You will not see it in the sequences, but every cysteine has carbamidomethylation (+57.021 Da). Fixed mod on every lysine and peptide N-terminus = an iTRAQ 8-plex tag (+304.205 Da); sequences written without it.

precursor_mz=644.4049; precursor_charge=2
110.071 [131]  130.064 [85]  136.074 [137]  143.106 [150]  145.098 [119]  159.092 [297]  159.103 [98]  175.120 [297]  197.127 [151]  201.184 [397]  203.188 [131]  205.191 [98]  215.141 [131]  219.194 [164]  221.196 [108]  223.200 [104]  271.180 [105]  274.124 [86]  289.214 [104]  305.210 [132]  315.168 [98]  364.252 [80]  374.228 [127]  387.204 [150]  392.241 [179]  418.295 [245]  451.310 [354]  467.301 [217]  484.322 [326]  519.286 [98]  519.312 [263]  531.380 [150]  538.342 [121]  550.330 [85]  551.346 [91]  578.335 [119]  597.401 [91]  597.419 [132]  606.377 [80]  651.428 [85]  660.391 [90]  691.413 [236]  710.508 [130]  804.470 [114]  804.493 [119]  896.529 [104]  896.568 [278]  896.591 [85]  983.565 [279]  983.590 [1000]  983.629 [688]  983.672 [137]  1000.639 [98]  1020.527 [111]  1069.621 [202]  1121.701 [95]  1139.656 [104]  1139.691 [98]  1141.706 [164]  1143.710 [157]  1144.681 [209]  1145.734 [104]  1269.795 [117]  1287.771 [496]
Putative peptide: SWLLPVIR
Match confidence: highly likely
Modified residues: only the fixed ones | Molecular formula: C55[13C]7H102N15[15N]O13 | Calculated mass: 1286.8017 Da | Precursor error: -5.0 ppm | Matched intensity: 23% | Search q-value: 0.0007 | Protein: Ribosomal RNA processing 12 homolog (RRP12, A0ABI7Y005) | Protein's organism: Felis catus | Precursor neutral mass: 1286.795 Da | Residues the ladder does not order: P5-I7
Peaks accounted for: {"immonium W": 159.092, "y1": 175.120, "y2-NH3": 271.180, "whole tag": 305.210, "a1": 364.252, "b1": 392.241, "y4-NH3": 467.301, "y4": 484.322, "a2": 550.330, "b2": 578.335, "y5": 597.401, "b3": 691.413, "b4": 804.493, "y7": 896.568}

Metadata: Derived from Felis catus. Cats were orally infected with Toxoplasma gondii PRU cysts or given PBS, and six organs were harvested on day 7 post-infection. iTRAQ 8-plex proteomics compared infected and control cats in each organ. Recorded for this sample: time: 7 days post-infection. Digestion was done with trypsin. The experiment used TripleTOF 5600 as its mass spectrometer.